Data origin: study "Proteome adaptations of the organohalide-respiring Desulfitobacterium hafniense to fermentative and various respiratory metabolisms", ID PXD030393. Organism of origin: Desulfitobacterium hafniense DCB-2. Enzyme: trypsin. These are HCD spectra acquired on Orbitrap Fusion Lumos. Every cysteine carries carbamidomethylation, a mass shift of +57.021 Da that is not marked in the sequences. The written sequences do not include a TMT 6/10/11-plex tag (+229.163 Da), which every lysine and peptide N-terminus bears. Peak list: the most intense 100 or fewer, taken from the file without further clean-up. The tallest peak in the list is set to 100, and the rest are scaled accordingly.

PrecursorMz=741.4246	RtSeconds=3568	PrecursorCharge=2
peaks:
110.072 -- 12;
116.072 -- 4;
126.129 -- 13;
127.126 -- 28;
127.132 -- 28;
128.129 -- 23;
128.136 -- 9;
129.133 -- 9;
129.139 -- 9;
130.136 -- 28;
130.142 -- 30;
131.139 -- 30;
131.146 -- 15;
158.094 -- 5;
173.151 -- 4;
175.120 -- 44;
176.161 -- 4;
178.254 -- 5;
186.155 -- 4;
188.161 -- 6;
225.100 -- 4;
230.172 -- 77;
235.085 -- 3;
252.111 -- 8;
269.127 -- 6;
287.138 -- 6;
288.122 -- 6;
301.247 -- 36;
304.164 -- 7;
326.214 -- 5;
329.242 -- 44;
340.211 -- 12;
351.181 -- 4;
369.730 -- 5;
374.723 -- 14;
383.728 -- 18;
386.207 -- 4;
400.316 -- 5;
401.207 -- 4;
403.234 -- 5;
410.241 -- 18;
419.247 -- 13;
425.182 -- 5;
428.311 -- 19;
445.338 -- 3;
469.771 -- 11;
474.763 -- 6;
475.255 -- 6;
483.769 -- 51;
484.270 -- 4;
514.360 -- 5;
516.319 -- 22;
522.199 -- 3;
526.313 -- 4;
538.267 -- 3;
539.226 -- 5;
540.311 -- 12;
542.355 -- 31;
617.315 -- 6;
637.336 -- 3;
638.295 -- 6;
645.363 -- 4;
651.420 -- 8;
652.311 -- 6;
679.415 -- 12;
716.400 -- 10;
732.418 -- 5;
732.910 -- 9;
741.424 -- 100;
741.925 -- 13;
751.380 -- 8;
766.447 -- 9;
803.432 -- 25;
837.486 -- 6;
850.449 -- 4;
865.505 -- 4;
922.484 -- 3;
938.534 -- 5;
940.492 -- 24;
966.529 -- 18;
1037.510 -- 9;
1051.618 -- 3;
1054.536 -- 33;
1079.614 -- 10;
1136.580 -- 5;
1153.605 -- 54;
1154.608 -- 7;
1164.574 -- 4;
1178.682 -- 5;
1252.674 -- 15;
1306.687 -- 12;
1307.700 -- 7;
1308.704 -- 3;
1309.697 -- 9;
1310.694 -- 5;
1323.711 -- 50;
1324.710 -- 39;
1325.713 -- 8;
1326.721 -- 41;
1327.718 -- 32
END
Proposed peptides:
1) VVNHSAELVER, 99%
Modified residues: only the fixed ones | Formula: C61[13C]4H109N18[15N]O20 | Monoisotopic mass: 1480.8201 Da | Error: +9.8 ppm | Intensity explained: 76% | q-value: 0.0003 | From protein: Methyl-accepting chemotaxis sensory transducer with Cache sensor (Dhaf_0078, B8FY42) | Location: 386-396 | Residues whose order the peaks leave open: none
Peaks accounted for:
741.42 parent^2+
230.17 cleaved tag
1153.61 y(10)
483.77 b(7)^2+
329.24 b(1)
175.12 y(1)
301.25 a(1)
1054.54 y(9)
542.36 b(3)
130.14 reporter ion
131.14 reporter ion
127.13 reporter ion
127.13 reporter ion
130.14 reporter ion
803.43 y(7)
940.49 y(8)
128.13 reporter ion
516.32 y(4)
428.31 b(2)
966.53 b(7)
383.73 b(5)^2+
410.24 b(6)-H2O^2+
131.15 reporter ion
374.72 b(5)-H2O^2+
126.13 reporter ion
419.25 b(6)^2+
741.93 parent^2+ M+1
540.31 b(8)^2+
679.42 b(4)
110.07 imm(H)
716.40 y(6)
1079.61 b(8)
732.91 parent-NH3^2+
128.14 reporter ion
129.14 reporter ion
766.45 b(5)
1037.51 y(9)-NH3
129.13 reporter ion
252.11 int(NH)
651.42 a(4)
304.16 y(2)
1154.61 y(10) M+1
475.26 b(7)-NH3^2+
288.12 int(SAE)
837.49 b(6)
474.76 b(7)-H2O^2+
287.14 y(2)-NH3
1136.58 y(10)-NH3
938.53 a(7)
425.18 int(HSAE)
514.36 a(3)
732.42 parent-H2O^2+
400.32 a(2)
403.23 y(3)
1178.68 b(9)
158.09 y(1)-NH3
484.27 b(7)^2+ M+1
645.36 y(5)
401.21 int(SAEL)
351.18 int(VNH)
225.10 int(HS)
386.21 y(3)-NH3
922.48 y(8)-H2O
1051.62 a(8)